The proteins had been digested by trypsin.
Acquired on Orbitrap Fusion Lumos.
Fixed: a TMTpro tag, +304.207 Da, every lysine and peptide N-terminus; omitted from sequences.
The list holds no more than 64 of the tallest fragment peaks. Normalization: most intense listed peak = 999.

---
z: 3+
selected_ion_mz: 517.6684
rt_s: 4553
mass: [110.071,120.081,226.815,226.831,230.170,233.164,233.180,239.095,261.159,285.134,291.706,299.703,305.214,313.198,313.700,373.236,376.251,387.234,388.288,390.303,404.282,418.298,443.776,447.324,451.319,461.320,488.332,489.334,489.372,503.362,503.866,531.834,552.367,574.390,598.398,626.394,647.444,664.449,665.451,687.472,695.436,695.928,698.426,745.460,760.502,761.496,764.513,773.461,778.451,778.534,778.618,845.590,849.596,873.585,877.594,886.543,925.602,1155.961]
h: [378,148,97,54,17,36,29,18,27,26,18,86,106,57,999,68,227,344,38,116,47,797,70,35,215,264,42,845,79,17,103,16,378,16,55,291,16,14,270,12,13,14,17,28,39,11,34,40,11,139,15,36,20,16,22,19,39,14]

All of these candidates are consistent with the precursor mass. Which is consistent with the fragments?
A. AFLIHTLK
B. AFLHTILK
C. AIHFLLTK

Result: C, AIHFLLTK. Matched b and y ion counts: 5 for A, 5 for B and 14 for C.

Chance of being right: 99%
Assignments: Imm-H at 110.071 | Imm-F at 120.081 | internal FL-CO at 233.164 | internal FL at 261.159 | internal HF at 285.134 | whole tag at 305.214 | b3²⁺ at 313.700 | b1 at 376.251 | b4²⁺ at 387.234 | b5²⁺ at 443.776 | y1 at 451.319 | b2 at 489.334 | y6²⁺ at 531.834 | y2 at 552.367 | a3 at 598.398 | b3 at 626.394 | y3-H2O at 647.444 | y3 at 665.451 | b4 at 773.461 | y4 at 778.534 | b5 at 886.543 | y5 at 925.602